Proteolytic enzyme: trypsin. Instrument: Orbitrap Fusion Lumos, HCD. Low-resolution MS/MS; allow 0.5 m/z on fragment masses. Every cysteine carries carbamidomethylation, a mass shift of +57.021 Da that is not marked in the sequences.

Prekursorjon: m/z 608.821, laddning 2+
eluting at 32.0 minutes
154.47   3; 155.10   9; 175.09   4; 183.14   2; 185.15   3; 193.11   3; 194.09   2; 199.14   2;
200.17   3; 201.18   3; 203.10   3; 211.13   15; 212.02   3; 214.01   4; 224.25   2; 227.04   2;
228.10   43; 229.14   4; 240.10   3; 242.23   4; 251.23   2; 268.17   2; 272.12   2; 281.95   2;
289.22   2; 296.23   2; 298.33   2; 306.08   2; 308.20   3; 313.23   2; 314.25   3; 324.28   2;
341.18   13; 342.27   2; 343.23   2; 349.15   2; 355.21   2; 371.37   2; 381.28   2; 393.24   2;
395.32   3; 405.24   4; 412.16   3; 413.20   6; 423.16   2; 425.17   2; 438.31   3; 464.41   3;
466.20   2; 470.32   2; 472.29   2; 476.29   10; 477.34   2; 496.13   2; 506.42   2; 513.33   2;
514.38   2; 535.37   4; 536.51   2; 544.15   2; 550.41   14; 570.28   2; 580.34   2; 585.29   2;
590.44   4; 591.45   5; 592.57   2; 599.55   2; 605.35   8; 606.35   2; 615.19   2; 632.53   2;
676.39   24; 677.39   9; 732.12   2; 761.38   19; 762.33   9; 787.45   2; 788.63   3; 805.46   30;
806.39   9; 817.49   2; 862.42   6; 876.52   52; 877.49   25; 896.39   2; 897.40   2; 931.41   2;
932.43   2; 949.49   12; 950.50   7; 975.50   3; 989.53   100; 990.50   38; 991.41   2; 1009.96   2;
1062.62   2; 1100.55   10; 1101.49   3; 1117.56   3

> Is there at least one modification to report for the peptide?
Modifications to report: none.

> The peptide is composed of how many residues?
Peptide length = 11 residues.

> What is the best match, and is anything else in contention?
VQLAEAEAVMR (confident)

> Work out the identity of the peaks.
175.09 y_1
200.17 a_2
211.13 b_2-NH3
228.10 b_2
306.08 y_2
313.23 a_3
341.18 b_3
395.32 b_4-NH3
405.24 y_3
476.29 y_4
477.34 y_4 isotope
550.41 y_10-H2O(2+)
605.35 y_5
606.35 y_5 isotope
676.39 y_6
677.39 y_6 isotope
805.46 y_7
806.39 y_7 isotope
876.52 y_8
877.49 y_8 isotope
989.53 y_9
990.50 y_9 isotope
1100.55 y_10-NH3
1101.49 y_10-NH3 isotope
1117.56 y_10